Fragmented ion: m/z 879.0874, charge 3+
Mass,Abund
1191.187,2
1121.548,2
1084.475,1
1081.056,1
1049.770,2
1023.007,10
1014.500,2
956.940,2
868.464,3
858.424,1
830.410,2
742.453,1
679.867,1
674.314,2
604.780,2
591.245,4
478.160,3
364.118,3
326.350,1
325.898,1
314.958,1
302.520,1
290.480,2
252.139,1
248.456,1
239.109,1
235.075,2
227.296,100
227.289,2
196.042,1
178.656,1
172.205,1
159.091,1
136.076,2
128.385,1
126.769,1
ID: M[Oxidation]SENIPNEVYALGAFDGLHTVEGR
Conf.: tentative, 60%
Competing matches: none
Observed mass: 2634.240 Da
Peak identities:
y8	868.464
y19^2	1023.007
b2	235.075
b3	364.118
b4	478.160
b5	591.245
y19-17^2	1014.500
immonium Y	136.076

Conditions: Species of origin: Homo sapiens. Peptides were produced with trypsin as the protease. Acquired on Orbitrap Exploris 480 with HCD.